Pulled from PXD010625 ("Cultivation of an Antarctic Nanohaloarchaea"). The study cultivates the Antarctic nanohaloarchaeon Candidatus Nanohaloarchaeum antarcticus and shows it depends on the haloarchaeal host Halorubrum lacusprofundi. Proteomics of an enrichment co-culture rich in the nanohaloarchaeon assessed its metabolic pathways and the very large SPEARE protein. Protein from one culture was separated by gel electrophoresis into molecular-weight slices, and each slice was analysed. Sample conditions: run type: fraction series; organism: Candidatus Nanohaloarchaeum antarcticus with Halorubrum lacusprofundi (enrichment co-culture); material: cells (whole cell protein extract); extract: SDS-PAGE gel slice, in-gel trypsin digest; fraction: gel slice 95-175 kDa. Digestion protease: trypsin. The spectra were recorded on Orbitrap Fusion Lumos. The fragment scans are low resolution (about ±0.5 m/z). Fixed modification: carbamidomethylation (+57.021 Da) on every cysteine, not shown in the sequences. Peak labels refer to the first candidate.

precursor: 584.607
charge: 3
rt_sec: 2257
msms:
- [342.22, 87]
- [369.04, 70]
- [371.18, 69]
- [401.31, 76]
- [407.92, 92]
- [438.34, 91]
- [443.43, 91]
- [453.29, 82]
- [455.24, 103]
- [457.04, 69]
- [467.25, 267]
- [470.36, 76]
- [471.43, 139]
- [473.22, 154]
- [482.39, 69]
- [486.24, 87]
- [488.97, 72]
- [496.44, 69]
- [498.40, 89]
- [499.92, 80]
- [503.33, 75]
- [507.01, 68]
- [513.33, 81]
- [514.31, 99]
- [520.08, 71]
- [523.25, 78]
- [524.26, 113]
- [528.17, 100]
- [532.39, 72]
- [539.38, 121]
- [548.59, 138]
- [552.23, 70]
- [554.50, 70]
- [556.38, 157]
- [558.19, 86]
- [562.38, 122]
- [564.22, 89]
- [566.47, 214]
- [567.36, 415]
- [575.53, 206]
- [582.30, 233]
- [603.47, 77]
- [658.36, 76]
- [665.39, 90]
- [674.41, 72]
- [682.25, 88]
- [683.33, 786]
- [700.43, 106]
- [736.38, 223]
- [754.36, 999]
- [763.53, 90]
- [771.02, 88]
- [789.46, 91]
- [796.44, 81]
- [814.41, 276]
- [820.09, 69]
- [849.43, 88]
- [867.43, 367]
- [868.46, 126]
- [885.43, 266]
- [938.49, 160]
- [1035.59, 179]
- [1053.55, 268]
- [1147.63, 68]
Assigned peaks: 467.25 [y3], 582.30 [y4], 683.33 [y5], 342.22 [y5^2+], 754.36 [y6], 867.43 [y7], 938.49 [y8], 1053.55 [y9], 473.22 [b5], 814.41 [b8], 407.92 [b8^2+], 885.43 [b9], 443.43 [b9^2+], 499.92 [b10^2+], 789.46 [b15^2+], 736.38 [y6-18], 849.43 [y7-18], 455.24 [b5-18], 868.46 [y7 isotope]
Likeliest peptide: NADGDIIDALATDYER [0.99]
Monoisotopic mass: 1750.8010 Da | Matched intensity: 51% | Backbone bonds with an ion: 9 of 15 | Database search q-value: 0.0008 | Stretches of unproven order: N1-D5, Y14-E15